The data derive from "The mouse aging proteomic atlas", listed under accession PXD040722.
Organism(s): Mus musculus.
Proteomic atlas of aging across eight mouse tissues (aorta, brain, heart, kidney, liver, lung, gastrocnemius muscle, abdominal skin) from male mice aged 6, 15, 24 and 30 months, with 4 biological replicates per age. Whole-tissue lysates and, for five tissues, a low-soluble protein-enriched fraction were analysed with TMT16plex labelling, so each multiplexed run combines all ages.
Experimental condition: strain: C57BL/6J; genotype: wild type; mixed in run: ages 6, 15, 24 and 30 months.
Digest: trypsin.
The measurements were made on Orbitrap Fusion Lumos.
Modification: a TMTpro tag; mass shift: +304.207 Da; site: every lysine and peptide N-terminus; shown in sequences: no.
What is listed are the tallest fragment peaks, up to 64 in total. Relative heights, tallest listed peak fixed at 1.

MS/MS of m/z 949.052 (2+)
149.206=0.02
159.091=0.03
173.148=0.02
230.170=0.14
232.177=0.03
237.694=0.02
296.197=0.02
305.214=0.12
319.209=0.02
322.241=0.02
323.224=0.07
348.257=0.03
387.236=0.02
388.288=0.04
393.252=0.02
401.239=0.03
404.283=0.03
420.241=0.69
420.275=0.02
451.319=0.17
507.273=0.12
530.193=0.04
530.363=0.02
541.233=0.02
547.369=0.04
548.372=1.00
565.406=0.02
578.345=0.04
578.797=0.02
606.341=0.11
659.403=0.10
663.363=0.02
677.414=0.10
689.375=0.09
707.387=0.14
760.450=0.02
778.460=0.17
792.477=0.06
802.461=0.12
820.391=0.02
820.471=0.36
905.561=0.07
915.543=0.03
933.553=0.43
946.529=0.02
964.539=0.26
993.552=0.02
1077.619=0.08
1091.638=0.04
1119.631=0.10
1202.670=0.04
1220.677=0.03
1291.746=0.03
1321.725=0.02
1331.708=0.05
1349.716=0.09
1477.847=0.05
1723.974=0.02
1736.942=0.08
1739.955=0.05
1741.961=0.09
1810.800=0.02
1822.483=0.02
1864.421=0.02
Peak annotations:
451.319: y1 +K
548.372: y2 +P
677.414: y3 +E
778.460: y4 +T
964.539: y5 +W
1077.619: y6 +I
1291.746: y8 +TL
1477.847: y10 +SV
420.241: b1 +N(+0.98)
507.273: b2 +S
606.341: b3 +V
707.387: b4 +T
820.471: b5 +L
933.553: b6 +I
1119.631: b7 +W
1220.677: b8 +T
1349.716: b9 +E
530.363: y2-H2O
659.403: y3-H2O
760.450: y4-H2O
946.529: y5-H2O
689.375: b4-H2O
802.461: b5-H2O
915.543: b6-H2O
1202.670: b8-H2O
1331.708: b9-H2O
578.345: a3
792.477: a5
905.561: a6
1091.638: a7
1321.725: a9
401.239: int SVTL
159.091: immonium W
305.214: cleaved tag
Proposed peptide: N(+0.98)SVTLIWTEPK - near certain
Molecular formula: C75[13C]14H143N15[15N]4O25
Monoisotopic mass: 1896.0854 Da
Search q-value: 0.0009
Source protein: Titin (Ttn, A2ASS6)
Protein's organism: Mus musculus
Precursor neutral mass: 1896.089 Da